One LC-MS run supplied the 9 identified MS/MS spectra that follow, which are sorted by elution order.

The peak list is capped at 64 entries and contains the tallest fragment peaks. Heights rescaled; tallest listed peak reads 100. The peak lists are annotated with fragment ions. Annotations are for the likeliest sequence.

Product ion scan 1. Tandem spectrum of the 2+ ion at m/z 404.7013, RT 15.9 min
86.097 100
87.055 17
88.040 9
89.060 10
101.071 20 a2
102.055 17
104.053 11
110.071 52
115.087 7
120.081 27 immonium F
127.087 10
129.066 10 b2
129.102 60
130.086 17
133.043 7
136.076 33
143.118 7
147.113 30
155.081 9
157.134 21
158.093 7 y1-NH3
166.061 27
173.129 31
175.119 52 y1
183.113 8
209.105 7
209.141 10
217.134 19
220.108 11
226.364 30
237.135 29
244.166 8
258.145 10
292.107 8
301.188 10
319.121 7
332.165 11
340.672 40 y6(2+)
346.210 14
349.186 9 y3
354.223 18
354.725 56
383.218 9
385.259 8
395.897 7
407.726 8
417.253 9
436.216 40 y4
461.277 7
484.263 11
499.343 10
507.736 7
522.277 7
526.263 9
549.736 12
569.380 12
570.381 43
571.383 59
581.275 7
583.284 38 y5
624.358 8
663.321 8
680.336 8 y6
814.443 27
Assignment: AGPFSSSR (high)
Modifications: none
Chemical formula: C34H53N11O12

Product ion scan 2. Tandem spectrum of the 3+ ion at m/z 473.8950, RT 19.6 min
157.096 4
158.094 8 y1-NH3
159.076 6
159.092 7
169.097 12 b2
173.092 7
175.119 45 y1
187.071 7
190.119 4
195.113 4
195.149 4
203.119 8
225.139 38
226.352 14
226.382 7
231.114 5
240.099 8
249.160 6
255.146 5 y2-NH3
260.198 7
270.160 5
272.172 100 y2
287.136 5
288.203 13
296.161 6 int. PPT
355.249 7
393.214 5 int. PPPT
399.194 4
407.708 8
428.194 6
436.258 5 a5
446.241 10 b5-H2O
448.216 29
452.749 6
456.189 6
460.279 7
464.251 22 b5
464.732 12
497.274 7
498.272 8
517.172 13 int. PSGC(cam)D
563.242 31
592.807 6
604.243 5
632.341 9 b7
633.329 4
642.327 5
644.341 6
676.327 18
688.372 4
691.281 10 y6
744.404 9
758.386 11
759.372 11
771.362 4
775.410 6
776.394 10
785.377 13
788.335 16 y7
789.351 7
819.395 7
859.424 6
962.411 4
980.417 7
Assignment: APPPTPAPSGC(cam)DPR (high)
Modifications: carbamidomethylation on C11
Chemical formula: C60H94N18O20S

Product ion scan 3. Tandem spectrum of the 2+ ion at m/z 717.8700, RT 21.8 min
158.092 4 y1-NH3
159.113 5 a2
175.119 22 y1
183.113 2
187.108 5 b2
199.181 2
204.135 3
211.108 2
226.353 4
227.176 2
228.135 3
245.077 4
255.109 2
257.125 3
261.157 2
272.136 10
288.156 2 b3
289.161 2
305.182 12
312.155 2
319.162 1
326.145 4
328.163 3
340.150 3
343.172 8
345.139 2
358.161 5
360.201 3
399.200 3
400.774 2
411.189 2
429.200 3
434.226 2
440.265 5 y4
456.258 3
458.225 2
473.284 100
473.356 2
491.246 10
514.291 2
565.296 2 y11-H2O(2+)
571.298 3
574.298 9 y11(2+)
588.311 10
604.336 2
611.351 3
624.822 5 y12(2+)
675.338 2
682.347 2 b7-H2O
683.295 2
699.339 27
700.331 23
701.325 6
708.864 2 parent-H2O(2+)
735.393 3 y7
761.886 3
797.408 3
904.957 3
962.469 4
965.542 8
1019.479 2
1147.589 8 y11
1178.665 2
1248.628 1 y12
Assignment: SVTPDSLGHTPPAR (fairly high)
Modifications: none
Chemical formula: C61H99N19O21

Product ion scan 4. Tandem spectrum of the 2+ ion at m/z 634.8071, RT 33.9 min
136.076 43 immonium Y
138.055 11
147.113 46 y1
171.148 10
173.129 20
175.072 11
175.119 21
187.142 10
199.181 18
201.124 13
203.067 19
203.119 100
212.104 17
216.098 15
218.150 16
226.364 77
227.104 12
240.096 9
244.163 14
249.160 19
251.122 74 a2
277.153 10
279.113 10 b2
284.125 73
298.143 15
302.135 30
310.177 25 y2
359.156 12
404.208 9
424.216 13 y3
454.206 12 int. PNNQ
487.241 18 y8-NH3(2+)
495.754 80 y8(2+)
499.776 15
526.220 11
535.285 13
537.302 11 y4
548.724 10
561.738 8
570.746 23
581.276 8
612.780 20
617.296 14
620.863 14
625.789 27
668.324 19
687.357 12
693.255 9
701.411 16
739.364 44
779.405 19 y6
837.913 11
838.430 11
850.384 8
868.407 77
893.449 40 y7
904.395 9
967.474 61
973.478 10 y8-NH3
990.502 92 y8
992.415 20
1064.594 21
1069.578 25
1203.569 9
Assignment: FMPNNQLNYK (high)
Modifications: none
Chemical formula: C57H85N15O16S

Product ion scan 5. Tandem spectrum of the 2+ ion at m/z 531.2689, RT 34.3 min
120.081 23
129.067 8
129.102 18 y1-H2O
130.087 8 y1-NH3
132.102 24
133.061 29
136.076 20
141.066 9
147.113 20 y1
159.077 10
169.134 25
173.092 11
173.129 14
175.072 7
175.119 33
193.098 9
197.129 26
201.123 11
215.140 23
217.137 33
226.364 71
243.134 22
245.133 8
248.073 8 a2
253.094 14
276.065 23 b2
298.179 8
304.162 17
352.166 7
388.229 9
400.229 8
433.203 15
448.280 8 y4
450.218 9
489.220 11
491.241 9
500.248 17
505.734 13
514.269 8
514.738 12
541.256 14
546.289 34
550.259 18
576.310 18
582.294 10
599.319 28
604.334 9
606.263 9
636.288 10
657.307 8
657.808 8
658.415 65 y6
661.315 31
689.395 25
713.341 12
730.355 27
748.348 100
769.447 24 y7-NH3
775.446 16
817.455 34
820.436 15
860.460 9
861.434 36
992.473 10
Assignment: DC(cam)QPLSLTK (fairly high)
Modifications: carbamidomethylation on C2
Chemical formula: C44H76N12O16S
Probable second peptide in the scan: NKQEVMISDLEER (3+), giving y1 = 175.119; y2 = 304.162; y3 = 433.203; b4 = 500.248; y4 = 546.289; b5 = 599.319; y5 = 661.315; b6 = 730.355; y6 = 748.348; y7 = 861.434; y8 = 992.473

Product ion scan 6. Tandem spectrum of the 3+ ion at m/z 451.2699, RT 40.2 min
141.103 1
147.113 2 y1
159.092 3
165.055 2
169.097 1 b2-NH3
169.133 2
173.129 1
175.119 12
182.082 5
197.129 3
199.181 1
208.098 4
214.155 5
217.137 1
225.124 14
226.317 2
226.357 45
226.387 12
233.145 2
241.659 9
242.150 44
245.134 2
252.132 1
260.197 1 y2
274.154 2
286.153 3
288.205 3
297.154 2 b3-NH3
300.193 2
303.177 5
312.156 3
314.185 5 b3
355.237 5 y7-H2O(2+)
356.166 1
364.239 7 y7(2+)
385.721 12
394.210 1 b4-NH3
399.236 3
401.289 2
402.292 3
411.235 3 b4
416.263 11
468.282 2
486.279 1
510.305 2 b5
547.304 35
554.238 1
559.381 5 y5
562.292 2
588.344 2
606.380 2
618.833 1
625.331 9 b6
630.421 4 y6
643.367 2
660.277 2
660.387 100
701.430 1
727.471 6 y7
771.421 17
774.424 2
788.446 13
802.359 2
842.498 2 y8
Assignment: KGQPVDPASVLLK (fairly high)
Modifications: none
Chemical formula: C61H106N16O18

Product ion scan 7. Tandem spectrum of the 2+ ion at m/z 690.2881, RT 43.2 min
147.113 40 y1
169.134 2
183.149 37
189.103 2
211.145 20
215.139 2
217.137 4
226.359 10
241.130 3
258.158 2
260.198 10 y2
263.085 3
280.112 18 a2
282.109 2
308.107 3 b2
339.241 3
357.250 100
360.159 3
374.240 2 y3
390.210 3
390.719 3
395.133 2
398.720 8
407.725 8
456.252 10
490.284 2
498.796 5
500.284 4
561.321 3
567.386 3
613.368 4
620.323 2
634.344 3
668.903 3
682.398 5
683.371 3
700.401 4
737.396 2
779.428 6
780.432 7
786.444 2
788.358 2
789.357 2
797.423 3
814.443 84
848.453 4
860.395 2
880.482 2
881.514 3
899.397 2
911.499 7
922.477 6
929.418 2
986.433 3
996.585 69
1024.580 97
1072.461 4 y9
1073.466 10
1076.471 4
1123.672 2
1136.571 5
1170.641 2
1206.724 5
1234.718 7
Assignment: C(cam)FSSYDDMNLK (fairly high)
Modifications: carbamidomethylation on C1
Chemical formula: C58H86N14O21S2

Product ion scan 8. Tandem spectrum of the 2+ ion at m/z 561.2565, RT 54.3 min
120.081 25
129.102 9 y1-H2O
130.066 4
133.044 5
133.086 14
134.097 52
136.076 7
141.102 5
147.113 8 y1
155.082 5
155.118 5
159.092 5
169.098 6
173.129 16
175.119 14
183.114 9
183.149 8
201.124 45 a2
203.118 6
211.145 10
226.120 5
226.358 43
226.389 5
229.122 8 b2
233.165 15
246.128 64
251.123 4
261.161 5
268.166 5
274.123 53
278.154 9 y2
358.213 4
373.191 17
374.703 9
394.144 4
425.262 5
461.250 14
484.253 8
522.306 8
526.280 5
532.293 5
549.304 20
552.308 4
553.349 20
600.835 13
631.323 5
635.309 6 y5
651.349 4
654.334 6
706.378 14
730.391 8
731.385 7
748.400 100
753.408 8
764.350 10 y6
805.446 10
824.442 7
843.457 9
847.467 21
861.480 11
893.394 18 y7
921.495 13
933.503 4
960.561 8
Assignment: DLEEELDMK (fairly high)
Modifications: none
Chemical formula: C46H76N10O20S
Probable second peptide in the scan: GSVPLFWEQPGLQVGSHHLR (4+), giving y1 = 175.119; y3 = 425.262; y6 = 706.378; y7 = 805.446; y8 = 933.503

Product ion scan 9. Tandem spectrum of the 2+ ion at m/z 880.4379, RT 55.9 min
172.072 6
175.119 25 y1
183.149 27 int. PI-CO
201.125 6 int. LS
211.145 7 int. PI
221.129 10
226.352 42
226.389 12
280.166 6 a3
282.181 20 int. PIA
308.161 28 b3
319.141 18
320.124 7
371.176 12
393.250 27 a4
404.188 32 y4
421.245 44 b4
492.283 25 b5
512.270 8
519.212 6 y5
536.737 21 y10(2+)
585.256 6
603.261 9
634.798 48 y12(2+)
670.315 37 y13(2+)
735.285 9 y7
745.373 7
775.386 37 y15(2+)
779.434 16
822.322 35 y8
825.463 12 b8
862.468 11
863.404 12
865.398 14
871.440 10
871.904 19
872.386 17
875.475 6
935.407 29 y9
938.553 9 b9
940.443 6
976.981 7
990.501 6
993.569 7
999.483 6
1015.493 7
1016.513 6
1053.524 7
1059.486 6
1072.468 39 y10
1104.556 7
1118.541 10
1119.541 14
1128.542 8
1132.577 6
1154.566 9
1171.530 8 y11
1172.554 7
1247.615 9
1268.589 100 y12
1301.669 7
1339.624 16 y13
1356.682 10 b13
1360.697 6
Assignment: (pyro)-QVPIAPVHLSSEDGGDR (high)
Modifications: cyclisation to pyroglutamate on the N-terminus
Chemical formula: C75H118N22O27

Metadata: Sample origin: Homo sapiens. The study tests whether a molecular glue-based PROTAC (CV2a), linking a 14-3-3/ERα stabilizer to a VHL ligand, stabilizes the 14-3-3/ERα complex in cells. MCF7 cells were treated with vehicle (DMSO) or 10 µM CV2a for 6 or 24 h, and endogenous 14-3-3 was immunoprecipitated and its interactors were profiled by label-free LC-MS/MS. Conditions of this sample: strain: MCF7; material: cells; extract: pan-14-3-3 immunoprecipitation. The peptides come from proteins digested with trypsin. Instrument used: Orbitrap Exploris 480. Fragmentation used: HCD.